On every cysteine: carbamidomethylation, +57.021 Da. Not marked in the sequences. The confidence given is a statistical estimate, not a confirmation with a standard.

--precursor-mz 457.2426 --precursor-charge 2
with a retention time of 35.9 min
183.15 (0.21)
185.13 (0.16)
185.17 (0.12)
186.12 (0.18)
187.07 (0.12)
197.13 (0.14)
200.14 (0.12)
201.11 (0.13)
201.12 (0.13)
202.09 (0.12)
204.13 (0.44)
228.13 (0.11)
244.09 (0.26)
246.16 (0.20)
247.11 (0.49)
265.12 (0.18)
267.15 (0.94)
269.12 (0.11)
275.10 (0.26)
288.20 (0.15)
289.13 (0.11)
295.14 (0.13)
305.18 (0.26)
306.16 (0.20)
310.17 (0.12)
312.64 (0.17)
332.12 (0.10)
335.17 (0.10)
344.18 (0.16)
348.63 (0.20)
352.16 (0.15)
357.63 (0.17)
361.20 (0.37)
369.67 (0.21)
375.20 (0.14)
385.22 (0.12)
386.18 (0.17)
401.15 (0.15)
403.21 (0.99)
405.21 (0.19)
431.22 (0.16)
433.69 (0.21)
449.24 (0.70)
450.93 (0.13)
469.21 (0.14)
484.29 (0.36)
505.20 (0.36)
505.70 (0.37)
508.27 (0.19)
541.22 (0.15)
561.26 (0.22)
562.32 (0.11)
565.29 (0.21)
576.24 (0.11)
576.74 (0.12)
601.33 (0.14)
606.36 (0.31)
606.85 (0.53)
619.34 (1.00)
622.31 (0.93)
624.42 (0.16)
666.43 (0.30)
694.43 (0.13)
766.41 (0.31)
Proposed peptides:
1. FFGLSGTGK (high, 99%)
Modified residues: none
Theoretical neutral mass: 912.4705 Da
Matched intensity: 30%
Marked peaks: 619.34 y7, 267.15 a2, 449.24 y5, 204.13 y2, 766.41 y8, 305.18 y3, 186.12 y2-H2O, 431.22 y5-H2O, 352.16 b3, 375.20 y8-NH3++, 601.33 y7-H2O, 295.14 b2, 310.17 y7++, 562.32 y6

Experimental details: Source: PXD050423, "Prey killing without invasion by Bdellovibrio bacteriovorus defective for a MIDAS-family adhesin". Proteomics of empty E. coli prey bdelloplasts left after predation by a Bdellovibrio bacteriovorus mutant lacking the MIDAS adhesin gene bd0875. The aim was to show that predator proteins secreted during failed invasion remain in the dead prey. A single enriched sample was analysed. Sample conditions: organism: Escherichia coli prey with Bdellovibrio bacteriovorus predator; strain: B. bacteriovorus HD100 Δbd0875 on E. coli S17-1; material: empty bdelloplasts enriched by Percoll gradient; genotype: predator deletion of bd0875 (MIDAS adhesin). The protease here was trypsin. MS/MS on Q Exactive, fragmentation by HCD.